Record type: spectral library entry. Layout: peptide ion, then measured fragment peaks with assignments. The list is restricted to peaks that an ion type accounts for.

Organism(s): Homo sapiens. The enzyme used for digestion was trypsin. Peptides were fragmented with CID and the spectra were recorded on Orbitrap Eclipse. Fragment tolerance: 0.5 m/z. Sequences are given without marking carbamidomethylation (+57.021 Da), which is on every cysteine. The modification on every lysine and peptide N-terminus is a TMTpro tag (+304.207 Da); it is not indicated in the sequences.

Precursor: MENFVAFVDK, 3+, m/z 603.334
442.42 64 y5(2+)
451.35 236 y1
452.33 78 y1 13C
463.48 390 b5(2+)
499.13 999 b6(2+)
548.43 41 y2-18
566.36 905 y2
567.40 345 y2 13C
572.59 626 b7(2+)
622.20 296 b8(2+) or y8(2+)
665.42 222 y3
666.47 122 y3 13C
679.57 40 b9(2+)
812.53 67 y4
826.43 77 b4
883.59 29 y5
925.51 64 b5
996.58 173 b6
Confidence in the match: almost certain